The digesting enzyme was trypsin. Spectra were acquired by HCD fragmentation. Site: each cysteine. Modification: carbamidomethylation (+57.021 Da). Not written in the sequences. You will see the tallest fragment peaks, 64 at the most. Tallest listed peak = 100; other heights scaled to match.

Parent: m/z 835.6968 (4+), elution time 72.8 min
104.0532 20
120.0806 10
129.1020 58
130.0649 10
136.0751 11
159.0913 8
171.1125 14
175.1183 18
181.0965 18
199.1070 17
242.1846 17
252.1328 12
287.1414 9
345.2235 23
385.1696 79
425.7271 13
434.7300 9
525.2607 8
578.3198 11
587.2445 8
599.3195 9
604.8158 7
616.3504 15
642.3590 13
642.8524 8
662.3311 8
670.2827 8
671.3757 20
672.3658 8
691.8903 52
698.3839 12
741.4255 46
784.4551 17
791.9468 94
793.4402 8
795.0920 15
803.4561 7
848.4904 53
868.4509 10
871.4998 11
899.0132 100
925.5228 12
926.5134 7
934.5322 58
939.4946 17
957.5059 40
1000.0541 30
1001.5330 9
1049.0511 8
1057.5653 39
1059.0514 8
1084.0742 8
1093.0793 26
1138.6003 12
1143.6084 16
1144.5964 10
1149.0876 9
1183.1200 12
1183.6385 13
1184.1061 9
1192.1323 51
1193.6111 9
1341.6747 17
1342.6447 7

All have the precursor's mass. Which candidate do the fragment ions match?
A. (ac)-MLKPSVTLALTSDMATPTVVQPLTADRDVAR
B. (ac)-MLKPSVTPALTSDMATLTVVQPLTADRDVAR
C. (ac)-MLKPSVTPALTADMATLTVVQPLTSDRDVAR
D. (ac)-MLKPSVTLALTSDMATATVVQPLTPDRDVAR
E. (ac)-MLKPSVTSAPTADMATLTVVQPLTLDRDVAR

Which one? E, (ac)-MLKPSVTSAPTADMATLTVVQPLTLDRDVAR. Matched fragment ions of the b and y series: 7 for A, 6 for B, 6 for C, 7 for D and 21 for E.

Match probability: 99%
Fragment matches: y16^2 = 899.0132, y14^2 = 791.9468, int. PTAD = 385.1696, y17^2 = 934.5322, y15^2 = 848.4904, y12^2 = 691.8903, y22^2 = 1192.1323, y13^2 = 741.4255, b9 = 957.5059, y19^2 = 1057.5653, y18^2 = 1000.0541, y3 = 345.2235, Imm-M = 104.0532, int. PT-H2O = 181.0965, y1 = 175.1183, int. PT = 199.1070, b9-H2O = 939.4946, int. LK = 242.1846, b13 = 1341.6747, y21^2 = 1143.6084, y22^3 = 795.0920, y5 = 616.3504, int. VA = 171.1125, y11^2 = 642.3590, y22-H2O^2 = 1183.1200, b6 = 698.3839, y17-H2O^2 = 925.5228, y10^2 = 578.3198, b8-H2O = 868.4509, b2 = 287.1414, b5 = 599.3195, b8-H2O^2 = 434.7300, int. PTADMA = 587.2445, b13-H2O^2 = 662.3311, y19-NH3^2 = 1049.0511, b12-H2O^2 = 604.8158